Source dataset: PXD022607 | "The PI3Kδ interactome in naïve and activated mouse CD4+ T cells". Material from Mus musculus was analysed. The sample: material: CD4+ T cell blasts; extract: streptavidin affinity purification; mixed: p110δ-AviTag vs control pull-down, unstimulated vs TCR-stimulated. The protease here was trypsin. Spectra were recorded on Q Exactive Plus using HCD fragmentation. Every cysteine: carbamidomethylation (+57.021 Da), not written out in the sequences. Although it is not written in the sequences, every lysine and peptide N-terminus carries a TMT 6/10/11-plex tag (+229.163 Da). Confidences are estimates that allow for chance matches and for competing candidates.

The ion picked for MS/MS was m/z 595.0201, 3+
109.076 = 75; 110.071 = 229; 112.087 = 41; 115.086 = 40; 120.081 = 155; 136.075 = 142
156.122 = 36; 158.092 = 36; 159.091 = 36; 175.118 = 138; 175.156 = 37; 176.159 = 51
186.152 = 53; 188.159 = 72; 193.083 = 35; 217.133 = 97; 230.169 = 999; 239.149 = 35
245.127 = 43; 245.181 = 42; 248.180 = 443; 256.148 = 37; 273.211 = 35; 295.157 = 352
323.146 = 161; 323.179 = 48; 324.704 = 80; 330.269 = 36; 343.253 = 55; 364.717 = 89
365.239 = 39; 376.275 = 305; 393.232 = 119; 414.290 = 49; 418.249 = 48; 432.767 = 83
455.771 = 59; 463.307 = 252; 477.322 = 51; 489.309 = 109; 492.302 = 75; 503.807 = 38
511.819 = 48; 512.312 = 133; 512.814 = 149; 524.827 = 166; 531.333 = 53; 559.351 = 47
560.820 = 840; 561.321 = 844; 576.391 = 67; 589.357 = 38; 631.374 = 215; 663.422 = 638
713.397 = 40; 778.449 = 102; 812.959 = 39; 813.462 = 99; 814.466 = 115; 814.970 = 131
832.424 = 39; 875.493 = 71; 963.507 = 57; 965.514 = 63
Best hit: YVRPFLN(deam)SISK
P(correct): 0.99
Monoisotopic mass: 1782.0446 Da | Matched intensity: 57% | Cleavages seen: 8 of 10 | Protein: 26S proteasome non-ATPase regulatory subunit 11 (Psmd11, Q8BG32) | Organism: Mus musculus | Measured neutral mass: 1782.038 Da | Order not fixed by the main ion series: P4-L6
Peak annotations:
109.076 = 75 [none]; 110.071 = 229 [none]; 112.087 = 41 [immonium R-NH3]; 115.086 = 40 [none]; 120.081 = 155 [immonium F]; 136.075 = 142 [immonium Y]
156.122 = 36 [none]; 158.092 = 36 [none]; 159.091 = 36 [none]; 175.118 = 138 [none]; 175.156 = 37 [none]; 176.159 = 51 [none]
186.152 = 53 [none]; 188.159 = 72 [none]; 193.083 = 35 [none]; 217.133 = 97 [none]; 230.169 = 999 [tag ion]; 239.149 = 35 [none]
245.127 = 43 [none]; 245.181 = 42 [none]; 248.180 = 443 [none]; 256.148 = 37 [none]; 273.211 = 35 [none]; 295.157 = 352 [none]
323.146 = 161 [none]; 323.179 = 48 [none]; 324.704 = 80 [b3++]; 330.269 = 36 [none]; 343.253 = 55 [none]; 364.717 = 89 [b4-NH3++]
365.239 = 39 [a1+]; 376.275 = 305 [y1+]; 393.232 = 119 [b1+]; 414.290 = 49 [none]; 418.249 = 48 [none]; 432.767 = 83 [none]
455.771 = 59 [none]; 463.307 = 252 [y2+]; 477.322 = 51 [none]; 489.309 = 109 [none]; 492.302 = 75 [b2+]; 503.807 = 38 [none]
511.819 = 48 [none]; 512.312 = 133 [none]; 512.814 = 149 [none]; 524.827 = 166 [none]; 531.333 = 53 [none]; 559.351 = 47 [none]
560.820 = 840 [b7++]; 561.321 = 844 [b7++ M+1]; 576.391 = 67 [y3+]; 589.357 = 38 [none]; 631.374 = 215 [b3-NH3+]; 663.422 = 638 [y4+]
713.397 = 40 [none]; 778.449 = 102 [y5+]; 812.959 = 39 [none]; 813.462 = 99 [none]; 814.466 = 115 [none]; 814.970 = 131 [none]
832.424 = 39 [none]; 875.493 = 71 [b5-NH3+]; 963.507 = 57 [none]; 965.514 = 63 [none]